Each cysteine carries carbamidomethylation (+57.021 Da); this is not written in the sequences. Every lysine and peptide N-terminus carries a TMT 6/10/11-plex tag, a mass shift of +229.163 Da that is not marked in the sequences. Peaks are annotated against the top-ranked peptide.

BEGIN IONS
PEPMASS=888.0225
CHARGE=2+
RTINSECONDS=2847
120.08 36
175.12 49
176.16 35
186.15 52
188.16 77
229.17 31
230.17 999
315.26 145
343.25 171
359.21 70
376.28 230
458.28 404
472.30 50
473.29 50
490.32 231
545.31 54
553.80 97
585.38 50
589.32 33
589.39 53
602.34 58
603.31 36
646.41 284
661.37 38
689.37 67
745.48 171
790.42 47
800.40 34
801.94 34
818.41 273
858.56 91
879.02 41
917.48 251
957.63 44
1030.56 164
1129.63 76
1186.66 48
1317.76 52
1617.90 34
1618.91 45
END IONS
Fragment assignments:
m/z 376.28: y(1)+
m/z 490.32: y(2)+
m/z 589.39: y(3)+
m/z 646.41: y(4)+
m/z 745.48: y(5)+
m/z 858.56: y(6)+
m/z 957.63: y(7)+
m/z 1317.76: y(11)+
m/z 343.25: b(1)+
m/z 458.28: b(2)+
m/z 545.31: b(3)+
m/z 602.34: b(4)+
m/z 689.37: b(5)+
m/z 818.41: b(6)+
m/z 917.48: b(7)+
m/z 1030.56: b(8)+
m/z 1129.63: b(9)+
m/z 1186.66: b(10)+
m/z 473.29: y(2)-NH3+
m/z 800.40: b(6)-H2O+
m/z 315.26: a(1)+
m/z 661.37: a(5)+
m/z 790.42: a(6)+
m/z 879.02: precursor-H2O++
m/z 230.17: tag ion
Possible sequences: {"IDSGSEVIVGVNK": "firm, 99%"}
Calculated monoisotopic mass: 1774.0242 Da; Error: +3.5 ppm; Matched intensity: 85%; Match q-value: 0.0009; Species: Mus musculus; Measured neutral mass: 1774.030 Da

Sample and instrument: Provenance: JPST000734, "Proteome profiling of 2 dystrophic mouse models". The sample derives from Mus musculus. Sample details: strain: C57BL/6 background; material: tibialis anterior muscle; health: mixed: healthy and Duchenne muscular dystrophy models; time: 16 weeks of age; multiplexed genotypes: wild type, mdx, mdx52 (3 mice each); fraction: IEF fraction 33. The proteins underwent trypsin digestion. Data were collected with HCD fragmentation on Q Exactive.